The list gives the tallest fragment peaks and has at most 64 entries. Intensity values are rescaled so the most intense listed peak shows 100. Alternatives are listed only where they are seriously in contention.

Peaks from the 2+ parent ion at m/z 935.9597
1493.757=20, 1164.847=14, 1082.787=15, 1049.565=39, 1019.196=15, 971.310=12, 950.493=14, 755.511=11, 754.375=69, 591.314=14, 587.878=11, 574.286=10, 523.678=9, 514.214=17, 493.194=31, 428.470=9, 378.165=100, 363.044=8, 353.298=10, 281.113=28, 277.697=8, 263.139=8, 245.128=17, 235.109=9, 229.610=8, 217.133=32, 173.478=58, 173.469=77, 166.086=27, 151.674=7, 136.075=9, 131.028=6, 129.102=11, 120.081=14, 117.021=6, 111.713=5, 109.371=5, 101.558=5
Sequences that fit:
#1 SFIKDYPVVSIEDPFD | high, 99%
Modifications: none
Theoretical neutral mass: 1869.9036 Da
Error: +0.6 ppm
Intensity explained: 53%
Bonds covered: 8 of 15
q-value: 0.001
Source protein: Alpha-enolase (ENO1, P06733)
Species: Homo sapiens
Precursor neutral mass: 1869.905 Da
Residues whose order the peaks leave open: S1-F2, I3-D5, P7-V8, S10-E12, F15-D16
Assignments: 120.081 [immonium F] | 136.075 [immonium Y] | 217.133 [int PF-CO] | 235.109 [b2] | 245.128 [int PF] | 281.113 [y2] | 378.165 [y3] | 493.194 [y4] | 574.286 [b5-NH3] | 591.314 [b5] | 754.375 [b6] | 950.493 [b8] | 1049.565 [b9] | 1493.757 [b13]

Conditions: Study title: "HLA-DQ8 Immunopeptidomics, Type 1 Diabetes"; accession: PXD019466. Organism: Homo sapiens. Peptides presented by HLA-DQ8 were immunopurified from one EBV-transformed B lymphoblastoid cell line to identify linear, spliced and modified peptides. The design is a single sample split into HPLC fractions, with no comparison between conditions. Recorded for this sample: material: B lymphoblastoid cells (EBV-transformed), HLA-DQ8 immunopurified peptides; extract: anti-HLA-DQ immunoaffinity, acid elution. The peptides were not produced by a protease digestion step. Recorded on Orbitrap Fusion.